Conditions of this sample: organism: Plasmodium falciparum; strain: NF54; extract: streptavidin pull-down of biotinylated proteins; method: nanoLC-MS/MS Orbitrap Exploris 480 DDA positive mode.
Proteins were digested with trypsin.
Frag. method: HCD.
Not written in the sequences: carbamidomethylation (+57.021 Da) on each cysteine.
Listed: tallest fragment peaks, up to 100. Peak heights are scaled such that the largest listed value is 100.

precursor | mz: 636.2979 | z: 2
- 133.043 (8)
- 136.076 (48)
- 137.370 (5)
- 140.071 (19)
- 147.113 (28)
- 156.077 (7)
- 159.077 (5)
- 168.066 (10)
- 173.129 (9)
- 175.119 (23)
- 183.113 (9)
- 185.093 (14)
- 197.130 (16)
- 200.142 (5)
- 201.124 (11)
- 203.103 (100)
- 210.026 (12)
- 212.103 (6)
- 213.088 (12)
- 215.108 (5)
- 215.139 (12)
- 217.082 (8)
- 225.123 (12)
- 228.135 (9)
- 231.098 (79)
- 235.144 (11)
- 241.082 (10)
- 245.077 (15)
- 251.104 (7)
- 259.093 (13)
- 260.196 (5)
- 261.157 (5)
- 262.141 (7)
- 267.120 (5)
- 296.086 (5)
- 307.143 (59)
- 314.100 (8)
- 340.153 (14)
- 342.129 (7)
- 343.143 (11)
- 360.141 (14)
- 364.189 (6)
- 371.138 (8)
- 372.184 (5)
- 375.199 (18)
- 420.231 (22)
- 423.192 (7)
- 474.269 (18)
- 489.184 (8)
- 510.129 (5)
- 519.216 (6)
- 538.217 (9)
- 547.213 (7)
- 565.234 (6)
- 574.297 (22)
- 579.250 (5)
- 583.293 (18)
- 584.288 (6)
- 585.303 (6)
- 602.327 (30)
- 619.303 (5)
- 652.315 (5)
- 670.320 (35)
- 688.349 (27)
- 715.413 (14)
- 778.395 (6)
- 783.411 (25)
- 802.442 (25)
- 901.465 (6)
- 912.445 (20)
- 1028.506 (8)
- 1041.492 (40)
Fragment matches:
a2: 203.10
b2: 231.10
y2: 307.14
imm Y: 136.08
y8: 1041.49
y5: 670.32
y1: 147.11
y6: 783.41
y3: 420.23
y7: 912.45
y4: 583.29
b3: 360.14
internal-EE: 259.09
b2-H2O: 213.09
internal-LS: 201.12
internal-EE-H2O: 241.08
internal-LS-CO: 173.13
internal-LS-H2O: 183.11
b4: 489.18
imm C(cam): 133.04
internal-SY: 251.10
b3-H2O: 342.13
internal-LSY: 364.19
y5-H2O: 652.32
Proposed peptide: TEEELSYICK (confidence 0.99)
Formula: C54H86N12O21S; Calculated mass: 1270.5751 Da; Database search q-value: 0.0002; Measured neutral mass: 1270.581 Da; Stretches of unproven order: T1-E2